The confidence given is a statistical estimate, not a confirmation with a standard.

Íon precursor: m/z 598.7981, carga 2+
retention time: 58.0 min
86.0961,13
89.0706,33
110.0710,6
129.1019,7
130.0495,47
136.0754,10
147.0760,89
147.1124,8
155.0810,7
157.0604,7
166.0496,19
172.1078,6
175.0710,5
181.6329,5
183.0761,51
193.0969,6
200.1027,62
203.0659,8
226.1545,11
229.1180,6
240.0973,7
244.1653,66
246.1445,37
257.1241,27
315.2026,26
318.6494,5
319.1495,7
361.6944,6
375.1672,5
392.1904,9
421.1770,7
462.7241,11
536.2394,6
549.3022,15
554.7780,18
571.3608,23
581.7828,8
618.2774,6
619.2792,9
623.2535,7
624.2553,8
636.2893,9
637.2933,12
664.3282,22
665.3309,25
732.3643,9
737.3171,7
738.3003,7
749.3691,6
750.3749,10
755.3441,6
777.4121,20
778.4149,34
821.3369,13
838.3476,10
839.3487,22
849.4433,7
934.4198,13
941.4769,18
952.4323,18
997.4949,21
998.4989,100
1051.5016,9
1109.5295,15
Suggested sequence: AQGYIDSFAPK
Posterior probability: 99%
Modifications: none; Formula: C55H81N13O17; From protein: Delta(24)-sterol reductase (DIM, Q39085); Cleavage: one end was not made by the enzyme
Explained peaks:
86.0961,13 immonium L/I
89.0706,33 n/a
110.0710,6 n/a
129.1019,7 y1-H2O
130.0495,47 n/a
136.0754,10 immonium Y
147.0760,89 n/a
147.1124,8 y1
155.0810,7 n/a
157.0604,7 n/a
166.0496,19 n/a
172.1078,6 a2
175.0710,5 n/a
181.6329,5 n/a
183.0761,51 b2-NH3
193.0969,6 n/a
200.1027,62 b2
203.0659,8 n/a
226.1545,11 y2-H2O
229.1180,6 n/a
240.0973,7 b3-NH3
244.1653,66 y2
246.1445,37 n/a
257.1241,27 b3
315.2026,26 y3
318.6494,5 n/a
319.1495,7 n/a
361.6944,6 n/a
375.1672,5 n/a
392.1904,9 n/a
421.1770,7 n/a
462.7241,11 n/a
536.2394,6 n/a
549.3022,15 y5
554.7780,18 n/a
571.3608,23 n/a
581.7828,8 n/a
618.2774,6 n/a
619.2792,9 n/a
623.2535,7 n/a
624.2553,8 n/a
636.2893,9 n/a
637.2933,12 n/a
664.3282,22 y6
665.3309,25 n/a
732.3643,9 n/a
737.3171,7 n/a
738.3003,7 n/a
749.3691,6 n/a
750.3749,10 n/a
755.3441,6 n/a
777.4121,20 y7
778.4149,34 n/a
821.3369,13 n/a
838.3476,10 n/a
839.3487,22 n/a
849.4433,7 n/a
934.4198,13 n/a
941.4769,18 n/a
952.4323,18 n/a
997.4949,21 y9
998.4989,100 n/a
1051.5016,9 n/a
1109.5295,15 n/a

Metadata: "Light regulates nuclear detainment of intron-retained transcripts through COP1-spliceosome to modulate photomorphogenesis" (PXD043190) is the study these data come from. This sample is of Arabidopsis thaliana origin. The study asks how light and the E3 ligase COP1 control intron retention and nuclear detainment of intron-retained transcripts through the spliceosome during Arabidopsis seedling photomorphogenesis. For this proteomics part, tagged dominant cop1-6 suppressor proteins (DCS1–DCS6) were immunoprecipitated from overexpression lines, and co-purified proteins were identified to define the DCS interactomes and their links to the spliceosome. Experimental condition: genotype: DCS2 overexpression (YFP tag); treatment: immunoprecipitation bait DCS2 (YFP tag). The protease used was trypsin. Instrument and fragmentation method: Orbitrap Fusion, HCD.